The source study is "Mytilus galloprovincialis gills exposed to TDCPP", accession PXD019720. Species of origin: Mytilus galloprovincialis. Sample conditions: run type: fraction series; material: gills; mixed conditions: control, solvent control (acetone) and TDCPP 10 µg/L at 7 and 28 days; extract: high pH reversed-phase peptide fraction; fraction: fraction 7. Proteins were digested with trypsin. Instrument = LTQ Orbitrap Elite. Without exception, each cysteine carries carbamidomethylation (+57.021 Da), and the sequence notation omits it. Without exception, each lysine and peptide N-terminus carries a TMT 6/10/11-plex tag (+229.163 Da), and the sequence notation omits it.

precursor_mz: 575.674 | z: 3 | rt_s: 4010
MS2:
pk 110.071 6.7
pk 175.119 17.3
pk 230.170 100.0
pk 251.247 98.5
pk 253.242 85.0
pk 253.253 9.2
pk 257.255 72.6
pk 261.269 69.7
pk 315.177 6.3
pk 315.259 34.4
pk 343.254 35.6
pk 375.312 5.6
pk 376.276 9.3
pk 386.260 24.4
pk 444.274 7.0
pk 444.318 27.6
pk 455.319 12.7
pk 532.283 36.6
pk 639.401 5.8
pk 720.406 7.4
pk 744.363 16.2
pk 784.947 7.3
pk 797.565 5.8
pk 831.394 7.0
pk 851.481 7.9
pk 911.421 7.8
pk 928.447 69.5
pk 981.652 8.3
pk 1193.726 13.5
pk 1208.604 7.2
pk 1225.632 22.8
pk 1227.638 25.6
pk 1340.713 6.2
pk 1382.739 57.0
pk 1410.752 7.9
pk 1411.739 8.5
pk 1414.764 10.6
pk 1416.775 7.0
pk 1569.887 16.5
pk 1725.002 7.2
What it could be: {"LPKPSPDQQTR": "99%"}
Modifications: only the fixed ones; Theoretical neutral mass: 1723.9987 Da; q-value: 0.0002; Source protein: Uncharacterized protein (MGAL_10B077150, A0A8B6D6F2); Location: 235-245; Protein's organism: Mytilus galloprovincialis; Order not shown by the fragments: P2-K3, P6-D7, Q8-T10
Peak assignments: 175.119 (y1 +R), 532.283 (y4 +QQT), 744.363 (y6 +PD), 831.394 (y7 +S), 928.447 (y8 +P), 343.254 (b1 +L), 797.565 (b3 +PK), 981.652 (b5 +PS), 1193.726 (b7 +PD), 911.421 (y8-NH3), 315.259 (a1), 1725.002 (prec), 639.401 (internal-PKPS), 851.481 (internal-PKPSPD), 230.170 (intact tag)